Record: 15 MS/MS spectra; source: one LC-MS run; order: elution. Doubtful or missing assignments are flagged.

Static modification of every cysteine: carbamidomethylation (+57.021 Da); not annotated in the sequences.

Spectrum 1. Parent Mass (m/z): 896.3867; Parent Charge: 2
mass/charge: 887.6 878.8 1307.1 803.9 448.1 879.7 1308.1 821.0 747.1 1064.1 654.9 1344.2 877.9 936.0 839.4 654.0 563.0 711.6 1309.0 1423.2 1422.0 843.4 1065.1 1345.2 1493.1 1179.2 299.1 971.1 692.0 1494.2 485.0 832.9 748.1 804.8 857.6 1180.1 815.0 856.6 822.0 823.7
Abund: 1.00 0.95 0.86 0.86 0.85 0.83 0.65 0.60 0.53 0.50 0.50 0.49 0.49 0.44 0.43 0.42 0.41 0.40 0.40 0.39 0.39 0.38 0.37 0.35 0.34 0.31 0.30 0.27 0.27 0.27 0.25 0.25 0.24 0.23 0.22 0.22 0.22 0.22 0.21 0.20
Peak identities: y12 = 1307.1, y4 = 448.1, y12 isotope = 1308.1, y7 = 821.0, y14++ = 747.1, y9 = 1064.1, b13 = 1344.2, y8 = 936.0, y16++ = 839.4, y12++ = 654.0, y5 = 563.0, y13++ = 711.6, y9 isotope = 1065.1, b13 isotope = 1345.2, y14 = 1493.1, y10 = 1179.2, b3 = 299.1, b10 = 971.1, y6 = 692.0, y14 isotope = 1494.2, b5 = 485.0, y10 isotope = 1180.1, y7 isotope = 822.0
Peptide: NALADGADKDEEDSEGR (confidence 0.99)
Modified residues: none
Calculated monoisotopic mass: 1790.7555 Da

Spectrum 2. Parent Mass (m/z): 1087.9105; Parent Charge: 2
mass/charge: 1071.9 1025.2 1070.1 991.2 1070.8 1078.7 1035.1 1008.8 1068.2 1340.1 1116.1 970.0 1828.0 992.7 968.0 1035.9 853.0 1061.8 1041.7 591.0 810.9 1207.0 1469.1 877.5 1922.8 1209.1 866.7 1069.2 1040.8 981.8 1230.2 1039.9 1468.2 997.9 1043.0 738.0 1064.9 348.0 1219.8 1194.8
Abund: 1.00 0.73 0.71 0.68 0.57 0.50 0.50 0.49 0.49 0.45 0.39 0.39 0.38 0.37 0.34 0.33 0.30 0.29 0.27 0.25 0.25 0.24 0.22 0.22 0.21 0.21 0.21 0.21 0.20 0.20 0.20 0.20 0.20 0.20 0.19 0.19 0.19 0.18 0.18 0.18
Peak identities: p-H2O++ = 1078.7, b11 = 1340.1, b8 = 968.0, b7 = 853.0, y5 or b5-H2O = 591.0, y10 = 1207.0, b12 = 1469.1, b6 = 738.0, b9-NH3 = 1064.9, b3-H2O = 348.0
Peptide: HDLENEDDNEEEDEDEAK (confidence 0.90)
Modified residues: none
Calculated monoisotopic mass: 2173.8043 Da

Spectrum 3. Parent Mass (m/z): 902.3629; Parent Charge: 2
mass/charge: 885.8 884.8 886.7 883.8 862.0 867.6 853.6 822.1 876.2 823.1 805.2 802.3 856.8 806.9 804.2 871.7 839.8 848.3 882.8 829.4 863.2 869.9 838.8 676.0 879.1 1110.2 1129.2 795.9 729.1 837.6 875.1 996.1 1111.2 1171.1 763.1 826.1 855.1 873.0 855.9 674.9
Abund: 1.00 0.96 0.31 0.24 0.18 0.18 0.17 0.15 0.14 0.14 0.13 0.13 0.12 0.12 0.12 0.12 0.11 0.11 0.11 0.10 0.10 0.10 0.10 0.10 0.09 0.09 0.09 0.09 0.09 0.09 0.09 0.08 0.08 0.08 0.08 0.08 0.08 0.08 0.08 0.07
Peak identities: nothing assigned
Peptide: EAM[+15.9949]WCDSTNSTTEAGK (confidence 0.90)
Modified residues: oxidation on M3
Calculated monoisotopic mass: 1802.7087 Da

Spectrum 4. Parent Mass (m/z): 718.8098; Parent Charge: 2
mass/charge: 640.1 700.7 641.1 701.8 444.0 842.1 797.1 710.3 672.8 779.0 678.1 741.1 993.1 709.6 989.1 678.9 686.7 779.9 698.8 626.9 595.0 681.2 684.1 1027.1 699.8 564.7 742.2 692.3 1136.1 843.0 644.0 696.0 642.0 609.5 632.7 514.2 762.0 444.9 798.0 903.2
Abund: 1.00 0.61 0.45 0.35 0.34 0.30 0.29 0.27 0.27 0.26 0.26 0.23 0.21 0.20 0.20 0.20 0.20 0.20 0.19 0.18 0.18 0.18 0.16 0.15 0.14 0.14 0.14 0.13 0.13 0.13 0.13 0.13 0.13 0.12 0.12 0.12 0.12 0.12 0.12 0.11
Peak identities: y7 = 640.1, y7 isotope = 641.1, y5 = 444.0, y9 = 842.1, b7 = 797.1, b7-H2O = 779.0, b6-H2O = 678.1, y8 = 741.1, b9 = 993.1, p-H2O++ = 709.6, y10 = 989.1, b5 = 595.0, y8 isotope = 742.2, y11 = 1136.1, y9 isotope = 843.0, b6 = 696.0, y12++ = 632.7, y5 isotope = 444.9, b7 isotope = 798.0
Peptide: DGQFM[+15.9949]TTPVSHSGG (confidence 0.99)
Modified residues: oxidation on M5
Calculated monoisotopic mass: 1435.6038 Da

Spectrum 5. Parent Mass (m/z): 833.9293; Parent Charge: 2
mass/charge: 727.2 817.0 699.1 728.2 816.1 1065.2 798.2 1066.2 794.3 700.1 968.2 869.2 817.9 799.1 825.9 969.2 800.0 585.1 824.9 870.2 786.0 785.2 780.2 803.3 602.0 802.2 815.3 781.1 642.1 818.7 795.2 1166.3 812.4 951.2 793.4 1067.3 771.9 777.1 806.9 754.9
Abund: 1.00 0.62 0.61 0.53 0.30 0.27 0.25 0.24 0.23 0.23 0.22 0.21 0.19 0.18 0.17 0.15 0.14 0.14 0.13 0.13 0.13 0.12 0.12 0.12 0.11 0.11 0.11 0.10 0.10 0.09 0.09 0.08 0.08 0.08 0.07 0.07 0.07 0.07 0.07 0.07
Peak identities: y7 or b7 = 699.1, b12-NH3 or y11 = 1065.2, y8 or b8 = 798.2, b10 or y10 = 968.2, y9 or b9 = 869.2, y5 = 585.1, p-H2O++ = 824.9, b6 = 602.0, y6 = 642.1, y12 = 1166.3
Peptide: AAETQTPVAVGGPANQR (confidence 0.99)
Modified residues: none
Calculated monoisotopic mass: 1665.8434 Da

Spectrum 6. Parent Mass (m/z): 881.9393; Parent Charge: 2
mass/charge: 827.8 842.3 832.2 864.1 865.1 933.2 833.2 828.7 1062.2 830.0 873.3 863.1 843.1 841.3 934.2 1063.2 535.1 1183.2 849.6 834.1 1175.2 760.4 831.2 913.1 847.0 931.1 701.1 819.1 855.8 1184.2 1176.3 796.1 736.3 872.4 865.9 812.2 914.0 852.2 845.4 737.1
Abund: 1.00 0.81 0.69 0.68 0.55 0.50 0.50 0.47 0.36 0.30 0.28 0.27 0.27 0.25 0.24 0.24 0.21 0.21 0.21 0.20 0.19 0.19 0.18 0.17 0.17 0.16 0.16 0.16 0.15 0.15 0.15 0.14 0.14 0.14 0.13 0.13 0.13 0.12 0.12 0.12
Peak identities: y8 = 832.2, y9 = 933.2, y10 = 1062.2, b8 = 830.0, y9 isotope = 934.2, y10 isotope = 1063.2, y5 = 535.1, y11 = 1175.2, y14++ = 760.4, b8 isotope = 831.2, b9-H2O = 913.1, b9 = 931.1, b7 = 701.1, y11 isotope = 1176.3, b8-H2O = 812.2, b9-H2O isotope = 914.0
Peptide: VSGESQLETPTVDVSSK (confidence 0.90)
Modified residues: none
Calculated monoisotopic mass: 1761.8632 Da

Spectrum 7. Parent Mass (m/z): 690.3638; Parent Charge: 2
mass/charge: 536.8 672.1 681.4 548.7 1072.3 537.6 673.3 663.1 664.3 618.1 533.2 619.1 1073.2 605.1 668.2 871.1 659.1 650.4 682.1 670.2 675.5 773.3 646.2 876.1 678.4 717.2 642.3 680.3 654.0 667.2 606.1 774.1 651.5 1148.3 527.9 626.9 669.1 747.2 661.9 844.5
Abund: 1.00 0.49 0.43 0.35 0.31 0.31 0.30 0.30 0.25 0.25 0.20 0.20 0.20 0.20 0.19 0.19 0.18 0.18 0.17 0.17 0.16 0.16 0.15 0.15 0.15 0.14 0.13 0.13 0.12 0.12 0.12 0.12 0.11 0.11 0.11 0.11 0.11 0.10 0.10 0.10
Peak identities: y10++ = 536.8, p-H2O++ = 681.4, y10 = 1072.3, y11++ = 618.1, y5 = 533.2, y10 isotope = 1073.2, y6 = 646.2, y8 = 876.1, b11 = 1148.3, y7 = 747.2, y12++ = 661.9
Peptide: GSYPVETITTVGR (confidence 0.99)
Modified residues: none
Calculated monoisotopic mass: 1378.7092 Da

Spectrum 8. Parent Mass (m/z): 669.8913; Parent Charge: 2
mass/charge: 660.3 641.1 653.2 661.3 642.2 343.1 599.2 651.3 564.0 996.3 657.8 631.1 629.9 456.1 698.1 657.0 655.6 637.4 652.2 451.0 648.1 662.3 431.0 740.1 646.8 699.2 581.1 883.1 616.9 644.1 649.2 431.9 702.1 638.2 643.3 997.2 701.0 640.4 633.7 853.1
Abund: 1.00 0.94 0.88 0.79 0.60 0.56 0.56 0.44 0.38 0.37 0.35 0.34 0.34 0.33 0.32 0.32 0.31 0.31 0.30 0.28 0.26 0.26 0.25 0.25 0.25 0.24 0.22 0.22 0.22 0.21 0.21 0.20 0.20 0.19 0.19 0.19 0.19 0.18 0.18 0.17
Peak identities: y6 = 641.1, y3 = 343.1, b6 = 599.2, y11++ = 564.0, b10 = 996.3, y4 = 456.1, b7 = 698.1, y7 = 740.1, b6-H2O = 581.1, b9 = 883.1, b10 isotope = 997.2
Peptide: LVSEGLVGQLPAR (confidence 0.99)
Modified residues: none
Calculated monoisotopic mass: 1337.7667 Da

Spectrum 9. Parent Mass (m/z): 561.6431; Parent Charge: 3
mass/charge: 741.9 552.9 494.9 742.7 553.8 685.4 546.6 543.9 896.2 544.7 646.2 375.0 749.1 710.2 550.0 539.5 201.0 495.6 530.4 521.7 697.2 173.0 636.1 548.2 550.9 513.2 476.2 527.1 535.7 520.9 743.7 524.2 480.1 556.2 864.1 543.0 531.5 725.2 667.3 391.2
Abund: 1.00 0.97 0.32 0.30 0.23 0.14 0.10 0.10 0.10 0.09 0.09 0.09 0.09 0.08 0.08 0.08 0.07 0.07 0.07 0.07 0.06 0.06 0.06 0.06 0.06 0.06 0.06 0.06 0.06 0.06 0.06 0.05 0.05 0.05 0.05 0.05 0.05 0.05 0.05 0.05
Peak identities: y13++ = 741.9, b10++ = 552.9, y13+++ or b9++ = 494.9, y12++ = 685.4, b10-H2O++ = 543.9, b2 = 201.0, y7++ = 391.2
Peptide: TVIM[+15.9949]QSIISDVVHPK (confidence 0.90)
Modified residues: oxidation on M4
Calculated monoisotopic mass: 1681.9073 Da

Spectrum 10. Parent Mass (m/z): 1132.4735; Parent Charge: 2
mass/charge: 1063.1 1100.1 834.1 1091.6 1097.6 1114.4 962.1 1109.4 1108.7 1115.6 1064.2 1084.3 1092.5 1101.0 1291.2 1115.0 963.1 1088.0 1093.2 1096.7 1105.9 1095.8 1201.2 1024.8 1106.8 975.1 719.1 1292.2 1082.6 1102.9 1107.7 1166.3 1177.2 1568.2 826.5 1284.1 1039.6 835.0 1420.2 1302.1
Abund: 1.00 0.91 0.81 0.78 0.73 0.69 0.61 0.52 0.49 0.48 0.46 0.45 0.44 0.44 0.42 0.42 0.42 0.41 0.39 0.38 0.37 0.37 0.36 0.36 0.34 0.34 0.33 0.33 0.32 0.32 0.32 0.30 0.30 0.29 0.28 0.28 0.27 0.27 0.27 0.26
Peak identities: y9 = 1063.1, y7 = 834.1, y8 = 962.1, y9 isotope = 1064.2, y11 = 1291.2, y8 isotope = 963.1, b9 = 1088.0, b10 = 1201.2, y16++ = 975.1, y6 = 719.1, y11 isotope = 1292.2, b11-H2O = 1284.1, y7 isotope = 835.0, y12 = 1420.2, b11 = 1302.1
Peptide: TDVM[+15.9949]SM[+15.9949]FEDLTQDDQDSVR (confidence 0.99)
Modified residues: oxidation on M4 and oxidation on M6
Calculated monoisotopic mass: 2262.9257 Da

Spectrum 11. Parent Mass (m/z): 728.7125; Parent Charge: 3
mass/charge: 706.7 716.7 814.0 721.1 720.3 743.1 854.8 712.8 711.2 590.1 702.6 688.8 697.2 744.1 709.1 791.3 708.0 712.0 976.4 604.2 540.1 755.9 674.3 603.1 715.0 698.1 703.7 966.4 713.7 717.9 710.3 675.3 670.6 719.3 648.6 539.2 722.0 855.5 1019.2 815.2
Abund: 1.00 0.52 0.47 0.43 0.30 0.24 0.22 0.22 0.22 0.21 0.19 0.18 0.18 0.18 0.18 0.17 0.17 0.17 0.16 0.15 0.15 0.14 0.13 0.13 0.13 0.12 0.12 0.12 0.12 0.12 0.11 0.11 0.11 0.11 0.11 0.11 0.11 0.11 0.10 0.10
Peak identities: b15++ = 854.8, y14++ or b14++ = 791.3, y5 = 604.2, y13++ = 755.9, b6 = 674.3, b5 = 603.1, y8 = 966.4, y11++ = 648.6
Peptide: LKDFVATLQSDSFQQEISK (confidence 0.90)
Modified residues: none
Calculated monoisotopic mass: 2183.1110 Da

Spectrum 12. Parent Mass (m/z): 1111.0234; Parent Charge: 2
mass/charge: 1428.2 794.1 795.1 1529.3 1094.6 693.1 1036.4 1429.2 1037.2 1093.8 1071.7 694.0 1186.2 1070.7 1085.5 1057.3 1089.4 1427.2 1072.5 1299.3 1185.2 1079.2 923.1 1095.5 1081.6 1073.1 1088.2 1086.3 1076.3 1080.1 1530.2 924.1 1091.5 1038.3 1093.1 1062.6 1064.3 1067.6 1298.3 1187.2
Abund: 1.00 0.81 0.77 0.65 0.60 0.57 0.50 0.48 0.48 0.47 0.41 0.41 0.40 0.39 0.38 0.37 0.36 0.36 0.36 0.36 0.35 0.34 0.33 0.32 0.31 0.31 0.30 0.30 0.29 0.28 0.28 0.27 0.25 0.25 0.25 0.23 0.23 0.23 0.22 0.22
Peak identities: y7 = 794.1, y6 = 693.1, y9 = 1036.4, b11 = 1185.2, y8 = 923.1, b12 = 1298.3
Peptide: EVAEAEKEVAELETPEVEGY (confidence 0.60)

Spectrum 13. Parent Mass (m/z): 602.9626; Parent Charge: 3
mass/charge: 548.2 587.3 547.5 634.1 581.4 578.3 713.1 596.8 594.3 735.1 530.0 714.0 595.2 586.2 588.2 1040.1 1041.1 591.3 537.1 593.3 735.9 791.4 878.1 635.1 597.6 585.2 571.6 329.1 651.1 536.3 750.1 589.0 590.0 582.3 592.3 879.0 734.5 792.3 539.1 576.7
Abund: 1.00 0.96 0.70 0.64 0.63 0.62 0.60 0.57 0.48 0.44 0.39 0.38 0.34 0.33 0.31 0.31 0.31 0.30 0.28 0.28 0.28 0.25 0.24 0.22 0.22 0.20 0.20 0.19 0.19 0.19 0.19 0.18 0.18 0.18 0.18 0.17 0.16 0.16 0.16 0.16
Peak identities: b10++ = 587.3, y10++ = 547.5, y6 = 634.1, b10-H2O++ = 578.3, b6 = 713.1, p-H2O+++ = 596.8, y7 = 735.1, y5 = 537.1, y6 isotope = 635.1, y10-NH3++ or y10-H2O++ = 539.1
Peptide: THVDIFPDFTPDFGAK (confidence 0.90)
Modified residues: none
Calculated monoisotopic mass: 1805.8625 Da

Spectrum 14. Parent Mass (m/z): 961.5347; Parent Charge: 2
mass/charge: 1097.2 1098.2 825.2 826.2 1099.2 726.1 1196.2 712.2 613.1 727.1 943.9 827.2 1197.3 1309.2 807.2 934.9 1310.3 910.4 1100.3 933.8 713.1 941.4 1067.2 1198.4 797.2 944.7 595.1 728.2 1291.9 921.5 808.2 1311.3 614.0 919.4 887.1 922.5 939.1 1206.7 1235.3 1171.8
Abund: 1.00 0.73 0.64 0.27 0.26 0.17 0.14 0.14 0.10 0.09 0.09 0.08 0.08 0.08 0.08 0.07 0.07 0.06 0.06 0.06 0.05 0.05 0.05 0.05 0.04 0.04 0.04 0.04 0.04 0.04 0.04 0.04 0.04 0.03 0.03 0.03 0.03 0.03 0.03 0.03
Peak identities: y10 = 1097.2, y10 isotope = 1098.2, b8 = 825.2, b8 isotope = 826.2, b7 = 726.1, b6 = 613.1, b7 isotope = 727.1, b8-H2O = 807.2, a8 = 797.2, b6-H2O = 595.1, b6 isotope = 614.0, y8 = 887.1
Peptide: AVIDDVLVPLNLDEIAGR (confidence 0.90)
Modified residues: none
Calculated monoisotopic mass: 1921.0520 Da

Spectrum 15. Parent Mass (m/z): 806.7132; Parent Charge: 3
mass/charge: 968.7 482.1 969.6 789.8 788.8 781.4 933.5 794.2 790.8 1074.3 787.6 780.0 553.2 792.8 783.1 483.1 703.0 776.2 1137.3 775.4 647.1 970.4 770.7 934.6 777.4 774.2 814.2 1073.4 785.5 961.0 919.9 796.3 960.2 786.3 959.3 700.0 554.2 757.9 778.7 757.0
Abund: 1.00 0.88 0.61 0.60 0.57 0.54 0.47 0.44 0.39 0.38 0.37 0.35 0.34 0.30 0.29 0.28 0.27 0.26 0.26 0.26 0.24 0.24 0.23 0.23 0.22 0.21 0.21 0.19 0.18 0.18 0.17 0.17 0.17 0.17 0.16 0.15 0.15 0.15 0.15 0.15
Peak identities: b18++ = 968.7, y4 = 482.1, b17++ = 933.5, b20++ = 1074.3, y5 = 553.2, y4 isotope = 483.1, b6 = 647.1, y8 or y14++ = 814.2, y8-H2O = 796.3, y6 = 700.0, y5 isotope = 554.2, y7 = 757.0
Peptide: LM[+15.9949]ADAESGEFWGFFGGFAPLPR (confidence 0.90)
Modified residues: oxidation on M2
Calculated monoisotopic mass: 2417.1151 Da

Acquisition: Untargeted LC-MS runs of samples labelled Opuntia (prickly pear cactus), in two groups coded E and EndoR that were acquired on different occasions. The enzyme used for digestion was trypsin. The method of fragmentation was CID. Expect fragment mass errors of up to 0.5 m/z.